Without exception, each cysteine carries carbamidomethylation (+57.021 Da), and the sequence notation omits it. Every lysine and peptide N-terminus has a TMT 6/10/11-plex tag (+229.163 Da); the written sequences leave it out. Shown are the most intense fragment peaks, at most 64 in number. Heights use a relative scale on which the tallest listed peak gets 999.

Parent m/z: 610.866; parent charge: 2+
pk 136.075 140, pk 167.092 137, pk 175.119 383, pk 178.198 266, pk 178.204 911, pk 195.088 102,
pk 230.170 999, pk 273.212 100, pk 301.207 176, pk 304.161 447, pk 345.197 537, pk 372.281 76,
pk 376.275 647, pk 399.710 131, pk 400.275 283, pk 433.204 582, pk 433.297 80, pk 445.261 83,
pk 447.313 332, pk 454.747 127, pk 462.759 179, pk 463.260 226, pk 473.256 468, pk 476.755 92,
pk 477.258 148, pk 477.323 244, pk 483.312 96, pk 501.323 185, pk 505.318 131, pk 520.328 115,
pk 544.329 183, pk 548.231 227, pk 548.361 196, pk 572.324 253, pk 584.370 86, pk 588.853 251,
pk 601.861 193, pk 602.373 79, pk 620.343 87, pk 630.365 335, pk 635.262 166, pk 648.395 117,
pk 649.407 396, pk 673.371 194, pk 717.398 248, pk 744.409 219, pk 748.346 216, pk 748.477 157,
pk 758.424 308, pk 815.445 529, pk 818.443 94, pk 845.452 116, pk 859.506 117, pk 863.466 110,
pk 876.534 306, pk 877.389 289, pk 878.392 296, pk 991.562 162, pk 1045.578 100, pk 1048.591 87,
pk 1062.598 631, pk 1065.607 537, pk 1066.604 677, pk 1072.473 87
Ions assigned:
mz,ion
376.275,y1
477.323,y2
548.361,y3
649.407,y4
748.477,y5
876.534,y6
345.197,b1
473.256,b2
572.324,b3
673.371,b4
744.409,b5
845.452,b6
859.506,y6-17
445.261,a2
544.329,a3
601.861,p-18(2+)
230.170,intact tag
Interpretation: N[+0.9840]QVTATK (prob. 99%)
Mods: deamidation on N1 | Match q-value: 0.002 | Neutral mass: 1219.717 Da

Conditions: The material is from Mus musculus. Sample details: run type: fraction series; material: liver; genotype: Hlcs floxed; time: 24 h fasted; tmt mix: eGFP-injected control and iCre-injected Hlcs liver knockout; fraction: 15. Protease: trypsin. Instrument used: Orbitrap Fusion Lumos. Fragmentation used: HCD.